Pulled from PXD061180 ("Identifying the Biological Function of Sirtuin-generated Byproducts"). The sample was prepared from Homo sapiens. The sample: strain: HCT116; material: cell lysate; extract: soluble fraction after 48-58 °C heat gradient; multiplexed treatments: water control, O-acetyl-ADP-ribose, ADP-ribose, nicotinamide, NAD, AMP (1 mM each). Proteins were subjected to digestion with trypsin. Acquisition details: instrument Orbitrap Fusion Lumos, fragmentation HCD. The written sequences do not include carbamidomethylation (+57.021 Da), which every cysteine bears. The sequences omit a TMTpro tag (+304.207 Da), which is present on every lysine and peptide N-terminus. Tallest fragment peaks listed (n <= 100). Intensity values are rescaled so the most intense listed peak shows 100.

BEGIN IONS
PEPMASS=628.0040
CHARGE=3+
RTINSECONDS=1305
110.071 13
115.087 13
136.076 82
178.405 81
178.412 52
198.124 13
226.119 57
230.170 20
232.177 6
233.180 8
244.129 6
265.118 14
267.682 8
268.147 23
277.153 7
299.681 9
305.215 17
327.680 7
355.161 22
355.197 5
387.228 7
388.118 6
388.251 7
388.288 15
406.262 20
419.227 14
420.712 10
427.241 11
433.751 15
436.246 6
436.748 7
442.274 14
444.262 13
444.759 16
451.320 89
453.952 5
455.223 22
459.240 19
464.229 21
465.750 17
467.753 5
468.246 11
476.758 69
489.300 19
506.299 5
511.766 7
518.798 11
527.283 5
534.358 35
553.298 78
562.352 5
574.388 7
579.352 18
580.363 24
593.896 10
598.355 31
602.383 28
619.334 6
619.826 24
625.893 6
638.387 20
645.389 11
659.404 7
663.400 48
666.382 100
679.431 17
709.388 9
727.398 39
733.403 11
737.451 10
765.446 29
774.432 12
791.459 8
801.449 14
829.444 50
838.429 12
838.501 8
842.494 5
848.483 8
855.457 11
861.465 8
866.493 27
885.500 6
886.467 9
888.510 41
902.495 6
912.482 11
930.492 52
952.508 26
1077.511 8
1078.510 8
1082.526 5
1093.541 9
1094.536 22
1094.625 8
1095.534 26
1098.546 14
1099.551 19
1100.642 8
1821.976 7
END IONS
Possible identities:
1. TM(+15.99)LYTPQEM(+15.99)K: 99%
Molecular formula: C70[13C]14H138N14[15N]4O25S2; Calculated mass: 1880.9873 Da; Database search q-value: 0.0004; From protein: RuvB-like 1 (RUVBL1, Q9Y265); Protein positions: 363-372; Precursor neutral mass: 1880.990 Da
Peak annotations:
136.076	imm. Y
267.682	y2-CH4SO²⁺
299.681	y2²⁺
305.215	cleaved tag
355.161	internal PQE
355.197	y3-H2O²⁺
406.262	b1
419.227	y4-H2O²⁺
444.759	y5-CH4SO²⁺
451.320	y1
467.753	y5-H2O²⁺
468.246	y5-NH3²⁺
476.758	y5²⁺
489.300	b2-CH4SO
527.283	y6²⁺
534.358	y2-CH4SO
553.298	b2
598.355	y2
602.383	b3-CH4SO
638.387	a3
663.400	y3-CH4SO
666.382	b3
709.388	y3-H2O
727.398	y3
765.446	b4-CH4SO
791.459	y4-CH4SO
801.449	a4
829.444	b4
838.429	y4-NH3
855.457	y4
866.493	b5-CH4SO
888.510	y5-CH4SO
902.495	a5
912.482	b5-H2O
930.492	b5
952.508	y5